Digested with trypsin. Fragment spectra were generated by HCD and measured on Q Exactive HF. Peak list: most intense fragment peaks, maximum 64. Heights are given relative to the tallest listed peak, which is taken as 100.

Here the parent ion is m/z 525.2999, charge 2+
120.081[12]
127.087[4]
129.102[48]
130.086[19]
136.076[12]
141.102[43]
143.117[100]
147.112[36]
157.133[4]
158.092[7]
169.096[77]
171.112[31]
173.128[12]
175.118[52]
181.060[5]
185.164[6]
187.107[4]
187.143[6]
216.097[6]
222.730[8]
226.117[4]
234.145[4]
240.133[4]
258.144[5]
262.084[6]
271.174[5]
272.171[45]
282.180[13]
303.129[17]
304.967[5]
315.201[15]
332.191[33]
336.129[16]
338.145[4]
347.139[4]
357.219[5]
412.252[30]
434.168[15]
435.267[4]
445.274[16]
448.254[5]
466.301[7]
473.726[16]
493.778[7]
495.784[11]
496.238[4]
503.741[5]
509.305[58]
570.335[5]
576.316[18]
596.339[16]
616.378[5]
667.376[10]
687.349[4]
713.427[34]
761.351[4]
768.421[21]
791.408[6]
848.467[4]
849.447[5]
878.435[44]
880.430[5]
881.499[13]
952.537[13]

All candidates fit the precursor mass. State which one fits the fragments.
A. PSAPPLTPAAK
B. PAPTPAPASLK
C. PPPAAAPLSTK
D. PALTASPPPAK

It is D, PALTASPPPAK. Matching the b and y ions to the spectrum gives 2 for A, 4 for B, 3 for C and 11 for D.

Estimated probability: 99%
Explained peaks:
147.112	y1+
315.201	y3+
412.252	y4+
509.305	y5+
596.339	y6+
667.376	y7+
768.421	y8+
881.499	y9+
952.537	y10+
169.096	b2+
282.180	b3+
129.102	y1-H2O+
130.086	y1-NH3+
141.102	a2+